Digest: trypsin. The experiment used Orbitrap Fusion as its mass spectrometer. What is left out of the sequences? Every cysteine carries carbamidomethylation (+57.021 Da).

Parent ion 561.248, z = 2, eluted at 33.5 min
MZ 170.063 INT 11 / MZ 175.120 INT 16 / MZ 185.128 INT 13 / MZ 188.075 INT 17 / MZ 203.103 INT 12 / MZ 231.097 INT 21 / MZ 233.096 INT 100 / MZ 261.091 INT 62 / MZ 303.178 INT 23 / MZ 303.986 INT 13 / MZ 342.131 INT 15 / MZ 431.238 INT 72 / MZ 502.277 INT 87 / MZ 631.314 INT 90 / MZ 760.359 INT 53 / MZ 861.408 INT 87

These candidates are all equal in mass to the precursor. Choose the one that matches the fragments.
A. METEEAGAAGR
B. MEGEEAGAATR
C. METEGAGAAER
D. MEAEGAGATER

A (METEEAGAAGR). Matching b and y ions: 8 for A, 3 for B, 5 for C and 3 for D.

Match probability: 99%
Fragment annotation:
  175.12 y1
  303.18 y3
  431.24 y5
  502.28 y6
  631.31 y7
  760.36 y8
  861.41 y9
  261.09 b2
  233.10 a2
  203.10 int(ET-CO)
  231.10 int(ET)